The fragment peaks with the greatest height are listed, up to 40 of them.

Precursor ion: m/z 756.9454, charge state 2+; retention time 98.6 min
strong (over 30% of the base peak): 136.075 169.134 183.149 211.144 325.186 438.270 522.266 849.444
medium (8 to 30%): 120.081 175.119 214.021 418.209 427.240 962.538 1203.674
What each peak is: 175.12 y1; 522.27 y4; 849.44 y7; 962.54 y8; 1203.67 y10; 211.14 b2; 438.27 b4; 418.21 y3-NH3; 183.15 a2; 325.19 internal-PVQ; 136.08 Y immonium
Peptide call: IPVQLLVIDSPYR [almost certain]
Modified residues: none
Monoisotopic mass: 1511.8712 Da
Bonds covered: 7 of 12
Precursor neutral mass: 1511.876 Da

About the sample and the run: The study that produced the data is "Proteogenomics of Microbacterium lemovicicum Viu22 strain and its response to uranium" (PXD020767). The analysed material came from Microbacterium sp. LEw-1055. The peptides come from proteins digested with trypsin. The mass spectrometer used for acquisition was Q Exactive HF.